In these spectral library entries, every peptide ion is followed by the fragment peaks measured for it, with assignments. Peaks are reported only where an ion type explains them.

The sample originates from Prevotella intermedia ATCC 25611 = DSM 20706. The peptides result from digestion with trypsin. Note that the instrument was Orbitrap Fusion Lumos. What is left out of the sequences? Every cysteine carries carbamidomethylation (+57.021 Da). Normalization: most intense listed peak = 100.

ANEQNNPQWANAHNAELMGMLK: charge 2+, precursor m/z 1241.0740
129.102 18 y_1-H2O
147.112 31 y_1
186.087 41 b_2
226.118 49 PQ internal
240.098 21 EQ-H2O internal
243.109 14 QN internal
258.108 16 EQ internal
260.197 46 y_2
315.130 46 b_3
354.141 20 NEQ-H2O internal
357.152 17 QNN internal
372.151 22 NEQ internal
391.237 18 y_3
412.198 18 PQW internal
443.189 21 b_4
448.259 80 y_4
483.235 15 PQWA internal
540.207 19 b_5-NH3
557.233 27 b_5
579.300 55 y_5
597.278 16 PQWAN internal
654.249 52 b_6-NH3
668.316 20 PQWANA internal
671.276 38 b_6
692.384 47 y_6
768.330 16 b_7
879.362 29 b_8-NH3
892.464 41 y_8
896.390 18 b_8
897.424 15 y_16-NH3++
905.941 43 y_16++
1006.508 66 y_9
1143.566 83 y_10
1214.602 46 y_11
1311.624 15 y_12-NH3
1328.646 71 y_12
1399.684 100 y_13
1585.764 60 y_14
1793.855 20 y_16-NH3
1810.876 89 y_16
Conf.: confident

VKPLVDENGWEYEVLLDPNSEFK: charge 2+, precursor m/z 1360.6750
129.102 10 y_1-H2O
147.113 2 y_1
211.144 13 b_2-NH3
212.103 4 PN internal
228.171 3 b_2
294.181 8 y_2
299.135 3 PNS internal
310.213 8 PLV internal
339.240 2 KPL internal
405.214 3 y_3-H2O
423.224 2 y_3
425.240 13 PLVD internal
428.178 9 PNSE internal
438.308 4 b_4
510.256 8 y_4
554.282 5 PLVDE internal
575.245 4 PNSEF internal
624.299 3 y_5
652.404 2 b_6
668.325 4 PLVDEN internal
703.341 5 y_6-H2O
704.331 6 y_6-NH3
721.352 100 y_6
819.356 2 y_7-NH3
836.378 19 y_7
949.462 10 y_8
1062.545 14 y_9
1138.587 2 b_10
1161.613 6 y_10
1267.629 3 b_11
1290.655 5 y_11
1453.719 5 y_12
1454.723 6 y_12 iso1
1559.733 2 b_13
1560.736 3 b_13 iso1
1582.760 4 y_13
1583.763 4 y_13 iso1
1658.803 2 b_14
1659.809 3 b_14 iso1
1825.859 2 y_15
1826.862 3 y_15 iso1
Conf.: confident

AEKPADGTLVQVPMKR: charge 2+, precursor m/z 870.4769
141.102 3 PA-CO internal
169.097 2 PA internal
173.092 5 a_2
175.119 11 y_1
201.087 4 b_2
240.134 11 EK-H2O internal
258.146 2 EK internal
284.125 6 PAD internal
297.191 3 KPA internal
329.183 3 b_3
341.145 2 PADG internal
412.220 2 KPAD internal
434.256 3 y_3
442.193 2 PADGT internal
497.272 3 b_5
514.280 5 y_4-NH3
531.307 30 y_4
555.278 5 PADGTL internal
612.299 7 b_6
622.344 3 y_11++
630.376 10 y_5
697.384 5 y_13-H2O++
697.877 3 y_13-NH3++
706.390 34 y_13++
758.434 18 y_6
761.930 7 y_14-NH3++
770.437 28 y_14++
857.503 22 y_7
861.471 7 p-H2O++
883.448 3 b_9
970.586 16 y_8
1071.633 6 y_9
1128.655 42 y_10
1209.644 3 b_12
1243.680 20 y_11
1314.720 15 y_12
1393.754 5 y_13-H2O
1394.752 6 y_13-NH3
1411.772 100 y_13
Conf.: confident

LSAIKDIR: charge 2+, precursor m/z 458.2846
84.081 11 immonium K-NH3
86.096 62 immonium L/I
88.039 22 immonium D
173.128 15 a_2
175.119 12 y_1
183.113 13 b_2-H2O
201.123 24 b_2
254.150 20 b_3-H2O
266.165 5 y_4++
272.160 9 b_3
288.203 100 y_2
322.708 10 y_5++
358.227 15 y_6++
385.218 4 y_3-H2O
401.743 36 y_7++
403.230 8 y_3
428.250 3 AIKD internal
531.324 30 y_4
610.356 4 b_6-H2O
628.366 13 b_6
644.407 18 y_5
715.445 31 y_6
802.476 26 y_7
Conf.: confident

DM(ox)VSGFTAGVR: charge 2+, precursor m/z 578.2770
120.081 2 immonium F
175.119 7 y_1
199.071 8 b_2-CH4SO
226.118 2 VSG-H2O internal
244.129 2 VSG internal
263.070 77 b_2
298.140 5 b_3-CH4SO
331.209 4 y_3
334.143 3 a_3
344.128 2 b_3-H2O
362.138 9 b_3
402.246 4 y_4
431.160 2 b_4-H2O
449.170 4 b_4
503.294 12 y_5
546.278 7 p-CH4SO++
650.362 9 y_6
707.383 39 y_7
776.405 3 y_8-H2O
794.415 100 y_8
875.472 3 y_9-H2O
893.483 60 y_9
Conf.: confident

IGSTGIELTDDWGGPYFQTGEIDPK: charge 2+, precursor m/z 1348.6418
129.103 6 y_1-H2O
136.076 8 immonium Y
147.113 14 y_1
171.113 8 b_2
226.155 22 y_2-H2O
243.135 9 IE internal
244.166 100 y_2
272.161 8 TGI internal
303.130 11 GSTG internal
359.192 14 b_4
388.220 17 a_5
398.204 17 b_5-H2O
401.204 9 TGIE internal
408.194 8 PYF internal
416.214 21 b_5
536.251 10 PYFQ internal
658.342 38 b_7
759.388 25 y_7
887.449 11 y_8
1034.524 14 y_9
1294.632 20 y_11
1408.679 36 y_13
1925.842 9 y_17
Conf.: confident